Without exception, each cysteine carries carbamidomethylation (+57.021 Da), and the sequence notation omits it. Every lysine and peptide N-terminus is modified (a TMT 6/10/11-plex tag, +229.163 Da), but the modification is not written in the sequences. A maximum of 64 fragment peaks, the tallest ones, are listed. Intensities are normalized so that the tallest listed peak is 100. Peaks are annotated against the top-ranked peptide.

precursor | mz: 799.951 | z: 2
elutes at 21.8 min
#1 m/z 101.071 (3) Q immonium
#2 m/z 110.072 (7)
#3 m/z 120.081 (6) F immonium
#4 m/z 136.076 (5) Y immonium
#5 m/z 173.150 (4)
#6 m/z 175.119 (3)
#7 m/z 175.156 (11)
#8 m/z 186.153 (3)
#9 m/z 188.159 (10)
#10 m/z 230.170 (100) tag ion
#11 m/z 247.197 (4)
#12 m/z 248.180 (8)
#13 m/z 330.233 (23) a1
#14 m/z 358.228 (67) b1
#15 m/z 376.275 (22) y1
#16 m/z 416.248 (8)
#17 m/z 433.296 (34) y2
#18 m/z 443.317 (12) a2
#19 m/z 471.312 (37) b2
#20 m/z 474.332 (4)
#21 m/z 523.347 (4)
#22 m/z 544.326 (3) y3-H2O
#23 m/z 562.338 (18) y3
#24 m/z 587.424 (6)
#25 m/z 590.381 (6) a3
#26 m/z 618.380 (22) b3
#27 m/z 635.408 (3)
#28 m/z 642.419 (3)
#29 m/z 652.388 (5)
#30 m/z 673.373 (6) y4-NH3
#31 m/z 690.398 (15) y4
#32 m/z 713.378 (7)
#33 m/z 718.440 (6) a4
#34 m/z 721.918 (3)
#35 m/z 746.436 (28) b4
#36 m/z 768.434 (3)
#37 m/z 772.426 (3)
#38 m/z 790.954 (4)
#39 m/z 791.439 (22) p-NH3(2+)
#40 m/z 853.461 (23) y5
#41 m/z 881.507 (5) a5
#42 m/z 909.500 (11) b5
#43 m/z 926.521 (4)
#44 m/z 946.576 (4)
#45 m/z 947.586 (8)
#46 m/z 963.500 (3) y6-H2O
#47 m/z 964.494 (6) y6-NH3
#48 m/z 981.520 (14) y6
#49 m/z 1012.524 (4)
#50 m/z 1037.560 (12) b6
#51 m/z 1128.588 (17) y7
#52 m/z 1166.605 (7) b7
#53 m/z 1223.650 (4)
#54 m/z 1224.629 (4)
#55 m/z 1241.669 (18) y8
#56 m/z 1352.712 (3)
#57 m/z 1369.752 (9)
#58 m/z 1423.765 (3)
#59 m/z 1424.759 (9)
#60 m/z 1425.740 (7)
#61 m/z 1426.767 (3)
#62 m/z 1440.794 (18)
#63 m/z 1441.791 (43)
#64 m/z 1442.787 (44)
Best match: QLFQYQEGK
Estimated confidence: very strong
Calculated mass: 1597.8870 Da
Matched intensity: 67%
Bonds covered: 8 of 8
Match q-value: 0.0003
Protein match: Pre-mRNA cleavage complex 2 protein Pcf11 (PCF11, A0A8V0Y3A9)
Neutral mass: 1597.887 Da
Order not fixed by the main ion series: none

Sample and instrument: Species: Gallus gallus. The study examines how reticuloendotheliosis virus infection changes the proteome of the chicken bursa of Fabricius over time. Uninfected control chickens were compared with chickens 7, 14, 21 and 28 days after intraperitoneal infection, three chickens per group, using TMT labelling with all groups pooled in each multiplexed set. Recorded for this sample: strain: specific-pathogen-free chicken; material: bursa of Fabricius; fraction: 5. Proteins were proteolysed with trypsin. The mass spectrometer used was Q Exactive Plus, with HCD as the fragmentation method.